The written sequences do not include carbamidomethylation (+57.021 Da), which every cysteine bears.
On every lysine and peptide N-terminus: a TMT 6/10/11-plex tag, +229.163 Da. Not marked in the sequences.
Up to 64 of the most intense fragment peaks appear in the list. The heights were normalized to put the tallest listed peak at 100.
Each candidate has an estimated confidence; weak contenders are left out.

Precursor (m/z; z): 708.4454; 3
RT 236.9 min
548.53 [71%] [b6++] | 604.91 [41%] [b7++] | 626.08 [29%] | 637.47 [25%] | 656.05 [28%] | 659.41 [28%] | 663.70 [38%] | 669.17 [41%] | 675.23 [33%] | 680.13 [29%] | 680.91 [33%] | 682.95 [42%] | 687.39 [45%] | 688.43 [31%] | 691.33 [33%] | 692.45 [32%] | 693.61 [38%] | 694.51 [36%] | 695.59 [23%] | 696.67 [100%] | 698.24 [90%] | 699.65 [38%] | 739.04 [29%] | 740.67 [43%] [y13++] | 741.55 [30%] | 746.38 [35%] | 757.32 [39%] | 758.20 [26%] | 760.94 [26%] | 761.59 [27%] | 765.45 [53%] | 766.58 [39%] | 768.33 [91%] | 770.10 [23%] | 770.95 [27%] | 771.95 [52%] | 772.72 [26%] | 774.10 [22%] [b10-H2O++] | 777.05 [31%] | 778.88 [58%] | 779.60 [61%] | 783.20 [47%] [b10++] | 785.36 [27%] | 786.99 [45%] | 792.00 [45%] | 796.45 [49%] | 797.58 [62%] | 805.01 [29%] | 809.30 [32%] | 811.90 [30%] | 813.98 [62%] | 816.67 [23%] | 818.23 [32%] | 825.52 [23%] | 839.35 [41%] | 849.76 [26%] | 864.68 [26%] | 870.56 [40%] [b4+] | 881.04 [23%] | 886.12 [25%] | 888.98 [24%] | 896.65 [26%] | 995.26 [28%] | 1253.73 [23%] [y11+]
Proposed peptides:
  KGLLPQILENLLSAR (confidence 0.90)
Theoretical neutral mass: 2122.3244 Da
Precursor error: -4.7 ppm
Intensity explained: 12%
Cleavages seen: 5 of 14
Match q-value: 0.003
Protein: DNA polymerase delta catalytic subunit (Pold1, O54747)
Position in protein: 649-663

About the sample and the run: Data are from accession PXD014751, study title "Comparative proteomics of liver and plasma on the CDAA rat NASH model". Sample organism: Rattus norvegicus. Sample details: strain: Han Wistar (RjHan:WI); time: 12 weeks on diet; diet: CDAA and CSAA animals mixed in one TMT plex. The protease used was trypsin. Spectra from Orbitrap Fusion Lumos, fragmentation method CID. Fragment masses are of low resolution, good to about 0.5 m/z.